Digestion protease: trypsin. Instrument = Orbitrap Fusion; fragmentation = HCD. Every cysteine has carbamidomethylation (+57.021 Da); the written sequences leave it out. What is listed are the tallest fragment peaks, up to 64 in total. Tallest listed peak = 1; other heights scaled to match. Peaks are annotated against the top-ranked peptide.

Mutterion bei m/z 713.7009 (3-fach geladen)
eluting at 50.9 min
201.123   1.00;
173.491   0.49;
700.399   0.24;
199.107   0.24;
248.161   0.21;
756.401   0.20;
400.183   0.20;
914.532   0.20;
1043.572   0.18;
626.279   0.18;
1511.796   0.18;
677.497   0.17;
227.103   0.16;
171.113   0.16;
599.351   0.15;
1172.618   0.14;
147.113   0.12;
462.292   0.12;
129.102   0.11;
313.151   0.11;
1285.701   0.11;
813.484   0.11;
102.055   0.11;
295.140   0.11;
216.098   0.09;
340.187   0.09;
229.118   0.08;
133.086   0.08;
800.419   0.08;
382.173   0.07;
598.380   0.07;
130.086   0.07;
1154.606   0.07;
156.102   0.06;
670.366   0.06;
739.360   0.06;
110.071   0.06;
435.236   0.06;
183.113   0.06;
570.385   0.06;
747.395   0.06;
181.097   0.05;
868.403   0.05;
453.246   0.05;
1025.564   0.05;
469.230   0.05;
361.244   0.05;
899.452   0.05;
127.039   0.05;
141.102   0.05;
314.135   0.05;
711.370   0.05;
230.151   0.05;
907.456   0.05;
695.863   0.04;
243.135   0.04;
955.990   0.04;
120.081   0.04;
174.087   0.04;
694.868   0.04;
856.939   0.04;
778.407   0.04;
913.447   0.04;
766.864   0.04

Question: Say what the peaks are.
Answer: {"147.113": "y1 +K", "248.161": "y2 +T", "361.244": "y3 +I", "462.292": "y4 +T", "599.351": "y5 +H", "700.399": "y6 +T", "813.484": "y7 +L", "914.532": "y8 +T", "1043.572": "y9 +E", "1172.618": "y10 +E", "1285.701": "y11 +L", "1511.796": "y13 +PE", "756.401": "y13(2+)", "856.939": "y15(2+) +NS", "907.456": "y16(2+) +T", "955.990": "y17(2+) +P", "229.118": "b2 +DI", "129.102": "y1-H2O", "130.086": "y1-NH3", "230.151": "y2-H2O", "1025.564": "y9-H2O", "1154.606": "y10-H2O", "747.395": "y13-H2O(2+)", "201.123": "a2", "171.113": "int PT-CO", "181.097": "int PT-H2O", "199.107": "int PT", "216.098": "int TN", "227.103": "int PE", "243.135": "int EL", "295.140": "int PTN-H2O", "313.151": "int PTN", "314.135": "int SPE", "340.187": "int PEL", "400.183": "int PTNS", "453.246": "int TLTH", "469.230": "int PELE", "626.279": "int PTNSPE", "102.055": "imm(E)", "110.071": "imm(H)"}

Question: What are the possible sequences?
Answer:
1) DIPTNSPELEETLTHTITK (firm)

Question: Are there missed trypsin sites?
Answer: None were missed.

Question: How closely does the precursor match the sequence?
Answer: The m/z calculates to 713.6987, so the error is +3.1 ppm.

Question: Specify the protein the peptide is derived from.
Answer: Kininogen-1 (KNG1, P01042), residues 270 to 288.

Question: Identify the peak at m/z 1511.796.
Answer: It is y13 at m/z 1511.796: the last 13 residues (PELEETLTHTITK), charge 1+.